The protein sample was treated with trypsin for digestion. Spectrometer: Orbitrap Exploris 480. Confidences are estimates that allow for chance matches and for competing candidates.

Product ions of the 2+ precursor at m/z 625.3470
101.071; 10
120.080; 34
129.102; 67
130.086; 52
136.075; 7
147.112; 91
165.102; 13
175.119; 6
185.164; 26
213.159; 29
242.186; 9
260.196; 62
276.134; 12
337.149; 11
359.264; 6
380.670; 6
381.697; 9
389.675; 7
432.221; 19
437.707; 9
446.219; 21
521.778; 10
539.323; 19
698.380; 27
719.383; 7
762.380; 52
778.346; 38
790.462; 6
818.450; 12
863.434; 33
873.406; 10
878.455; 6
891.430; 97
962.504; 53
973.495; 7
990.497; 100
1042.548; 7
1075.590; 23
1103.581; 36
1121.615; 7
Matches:
#1 GDTSRFNLVLK (firm, 99%)
Modified residues: none
Elemental formula: C55H92N16O17
Mass error: -2.5 ppm
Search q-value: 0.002
Measured neutral mass: 1248.679 Da
Residues whose order the peaks leave open: G1-D2, T3-N7
Identified fragments:
mz,ion
120.08,F immonium
129.10,y1-H2O
130.09,y1-NH3
147.11,y1
185.16,internal LV-CO
213.16,internal LV
242.19,y2-H2O
260.20,y2
359.26,y3
380.67,b7-H2O^2
389.68,b7^2
437.71,b8-NH3^2
446.22,b8^2
539.32,y9^2
778.35,b7
863.43,a8
891.43,b8
962.50,a9
990.50,b9
1075.59,a10
1103.58,b10